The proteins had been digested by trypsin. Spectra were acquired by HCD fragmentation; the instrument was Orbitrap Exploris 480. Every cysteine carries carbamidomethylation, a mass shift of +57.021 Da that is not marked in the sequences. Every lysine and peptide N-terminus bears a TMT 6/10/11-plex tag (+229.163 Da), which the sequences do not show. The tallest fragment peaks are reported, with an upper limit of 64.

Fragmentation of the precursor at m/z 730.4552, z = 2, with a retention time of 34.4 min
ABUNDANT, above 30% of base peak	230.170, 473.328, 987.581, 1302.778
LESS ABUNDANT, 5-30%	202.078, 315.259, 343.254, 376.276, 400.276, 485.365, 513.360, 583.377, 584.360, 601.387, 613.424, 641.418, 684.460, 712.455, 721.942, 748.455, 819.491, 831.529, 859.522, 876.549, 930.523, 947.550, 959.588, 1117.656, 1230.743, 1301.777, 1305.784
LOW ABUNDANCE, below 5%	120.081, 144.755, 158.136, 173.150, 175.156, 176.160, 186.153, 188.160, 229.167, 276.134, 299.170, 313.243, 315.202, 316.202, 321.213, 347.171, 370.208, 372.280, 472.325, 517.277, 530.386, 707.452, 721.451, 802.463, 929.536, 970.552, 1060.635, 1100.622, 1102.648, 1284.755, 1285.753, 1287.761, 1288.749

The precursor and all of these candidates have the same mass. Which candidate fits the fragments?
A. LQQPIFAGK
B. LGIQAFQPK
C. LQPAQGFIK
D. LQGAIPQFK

Choice B, LGIQAFQPK. b and y ions matched in the spectrum: 3 for A, 15 for B, 3 for C and 5 for D.

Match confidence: 99%
Fragment ions:
- 376.276: y1
- 473.328: y2
- 601.387: y3
- 748.455: y4
- 819.491: y5
- 947.550: y6
- 1060.635: y7
- 1117.656: y8
- 343.254: b1
- 400.276: b2
- 513.360: b3
- 641.418: b4
- 712.455: b5
- 859.522: b6
- 987.581: b7
- 583.377: y3-H2O
- 584.360: y3-NH3
- 802.463: y5-NH3
- 930.523: y6-NH3
- 1100.622: y8-NH3
- 970.552: b7-NH3
- 315.259: a1
- 372.280: a2
- 485.365: a3
- 613.424: a4
- 684.460: a5
- 831.529: a6
- 959.588: a7
- 721.451: prec-H2O²⁺
- 721.942: prec-NH3²⁺
- 276.134: int. FQ
- 299.170: int. GIQ
- 347.171: int. QAF
- 370.208: int. GIQA
- 120.081: imm. F
- 230.170: intact tag